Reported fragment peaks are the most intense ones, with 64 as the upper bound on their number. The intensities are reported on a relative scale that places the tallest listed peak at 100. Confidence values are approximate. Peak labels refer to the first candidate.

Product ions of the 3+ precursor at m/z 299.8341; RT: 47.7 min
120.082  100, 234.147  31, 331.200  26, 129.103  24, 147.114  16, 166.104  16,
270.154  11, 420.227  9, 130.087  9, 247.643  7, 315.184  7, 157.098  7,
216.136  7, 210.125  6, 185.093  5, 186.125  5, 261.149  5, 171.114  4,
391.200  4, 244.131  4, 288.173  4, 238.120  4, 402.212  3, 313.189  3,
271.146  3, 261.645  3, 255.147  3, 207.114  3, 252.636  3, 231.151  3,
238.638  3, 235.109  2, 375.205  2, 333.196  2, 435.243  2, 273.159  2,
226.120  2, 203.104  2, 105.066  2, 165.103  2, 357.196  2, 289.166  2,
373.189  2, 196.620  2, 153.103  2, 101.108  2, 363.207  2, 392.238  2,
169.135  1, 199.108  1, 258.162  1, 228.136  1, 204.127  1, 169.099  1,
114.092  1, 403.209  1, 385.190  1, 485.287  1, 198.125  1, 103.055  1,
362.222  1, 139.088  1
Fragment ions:
immonium K 101.108
immonium F 120.082
y1-H2O 129.103
y1-NH3 130.087
y1 147.114
y3-H2O++ 157.098
y3++ 166.104
b2-NH3 169.099
int PS 185.093
b2 186.125
int FS-CO 207.114
y2-H2O 216.136
y2 234.147
int FS 235.109
y3-H2O 313.189
b3-H2O 315.184
y3 331.200
b3 333.196
int KFS 363.207
b4-H2O 402.212
b4 420.227
Peptide call: GKFSFPSK (confident)
Modified residues: none; Calculated monoisotopic mass: 896.4756 Da; Mass error: +5.4 ppm; Bond coverage: 6 of 7; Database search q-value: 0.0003; Measured neutral mass: 896.480 Da

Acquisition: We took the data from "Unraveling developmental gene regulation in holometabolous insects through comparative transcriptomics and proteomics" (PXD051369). Organism of origin: Bombyx mori. Recorded for this sample: material: whole animal; time: egg, freshly laid (white); stage: egg. Protein digestion was performed with trypsin. Instrument: Orbitrap Exploris 480; fragmentation: HCD.